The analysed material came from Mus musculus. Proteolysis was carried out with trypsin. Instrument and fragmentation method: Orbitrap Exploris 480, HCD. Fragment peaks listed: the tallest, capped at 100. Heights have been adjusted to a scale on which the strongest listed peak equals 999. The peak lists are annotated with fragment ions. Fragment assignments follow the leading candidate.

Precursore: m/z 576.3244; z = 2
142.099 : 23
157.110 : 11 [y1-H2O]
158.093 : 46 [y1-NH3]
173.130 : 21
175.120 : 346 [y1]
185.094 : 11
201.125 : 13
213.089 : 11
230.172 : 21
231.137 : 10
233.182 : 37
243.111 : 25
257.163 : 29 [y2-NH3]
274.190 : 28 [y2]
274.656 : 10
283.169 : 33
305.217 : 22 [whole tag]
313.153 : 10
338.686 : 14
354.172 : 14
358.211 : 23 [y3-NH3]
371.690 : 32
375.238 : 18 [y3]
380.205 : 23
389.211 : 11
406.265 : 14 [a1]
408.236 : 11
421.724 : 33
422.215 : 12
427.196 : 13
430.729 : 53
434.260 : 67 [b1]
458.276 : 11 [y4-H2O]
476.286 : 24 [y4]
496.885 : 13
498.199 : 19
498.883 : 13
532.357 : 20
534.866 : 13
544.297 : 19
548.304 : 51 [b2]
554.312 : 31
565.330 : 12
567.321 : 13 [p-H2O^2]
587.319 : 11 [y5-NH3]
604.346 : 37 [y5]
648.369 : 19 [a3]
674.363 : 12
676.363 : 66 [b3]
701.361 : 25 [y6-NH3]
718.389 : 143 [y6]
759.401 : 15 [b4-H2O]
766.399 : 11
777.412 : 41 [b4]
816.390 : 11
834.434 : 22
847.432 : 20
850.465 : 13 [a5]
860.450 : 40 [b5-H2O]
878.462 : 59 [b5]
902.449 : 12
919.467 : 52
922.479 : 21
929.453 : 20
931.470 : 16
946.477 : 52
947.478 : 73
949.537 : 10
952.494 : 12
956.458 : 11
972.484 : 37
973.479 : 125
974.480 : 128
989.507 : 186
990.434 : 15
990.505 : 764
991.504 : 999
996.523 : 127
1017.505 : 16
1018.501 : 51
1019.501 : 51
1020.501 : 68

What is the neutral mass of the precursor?
Multiplying (m/z − 1.00728) by 2 gives a neutral mass of 1150.634 Da.

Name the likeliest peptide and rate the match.
(tmtpro)-ENQTTVR
Reliability: 0.99
Not ruled out: none found

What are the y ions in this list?
y1, y2, y3, y4, y5 and y6.

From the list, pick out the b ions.
b1, b2, b3, b4 and b5.

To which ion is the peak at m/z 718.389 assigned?
Ion y6 is the peak at m/z 718.389: the last 6 residues (NQTTVR), charge 1+.

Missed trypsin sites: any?
Zero.